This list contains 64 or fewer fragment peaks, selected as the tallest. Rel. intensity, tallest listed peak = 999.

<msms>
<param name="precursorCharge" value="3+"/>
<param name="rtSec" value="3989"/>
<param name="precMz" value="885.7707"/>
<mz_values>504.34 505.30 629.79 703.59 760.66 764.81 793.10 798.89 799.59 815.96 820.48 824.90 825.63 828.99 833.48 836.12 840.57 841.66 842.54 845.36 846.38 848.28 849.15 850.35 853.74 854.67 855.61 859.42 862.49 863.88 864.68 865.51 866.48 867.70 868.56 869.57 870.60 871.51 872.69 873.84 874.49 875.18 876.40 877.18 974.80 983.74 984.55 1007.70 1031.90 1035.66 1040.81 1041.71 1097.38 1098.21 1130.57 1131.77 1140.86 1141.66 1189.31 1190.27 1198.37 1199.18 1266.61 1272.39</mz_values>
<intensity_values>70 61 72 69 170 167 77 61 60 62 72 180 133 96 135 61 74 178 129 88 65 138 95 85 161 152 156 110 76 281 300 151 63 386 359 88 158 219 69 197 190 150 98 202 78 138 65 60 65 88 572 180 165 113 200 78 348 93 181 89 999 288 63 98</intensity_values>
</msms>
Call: IFDSLNW[+31.9898]VENM[+15.9949]KPSINTALETGK 0.80 or something unlisted 0.20
Precursor neutral mass: 2654.290 Da
Matched peaks: y12^2 = 629.79, y13^2 = 703.59, y14^2 = 760.66, y15-18^2 = 815.96, y15^2 = 824.90, y8 = 833.48, y22^3 = 848.28, b14^2 = 855.61, y16^2 = 874.49, y17^2 = 983.74, y18^2 = 1040.81, y19^2 = 1097.38, y11 = 1130.57, y20^2 = 1140.86, y21^2 = 1198.37

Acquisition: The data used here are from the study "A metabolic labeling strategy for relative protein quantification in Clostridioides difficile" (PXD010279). Biological source: Clostridioides difficile 630. Cytosolic protein from sonicated cells, 14N sample mixed 1:1 with 15N heavy standard, SDS-PAGE with 10 gel slices, in-gel trypsin digestion, iRT peptides; nanoLC C18 80 min gradient, LTQ Orbitrap Velos Pro, top-20 DDA. Recorded for this sample: strain: 630Δerm; material: cells; extract: cytosolic protein fraction; medium: brain heart infusion (BHI) complex medium; time: early stationary phase; internal standard: 15N-labelled cells grown on 15N-CDCM. Digest: trypsin. Acquisition details: instrument LTQ Orbitrap Velos, fragmentation CID. MS2 resolution: low (0.5 m/z tolerance).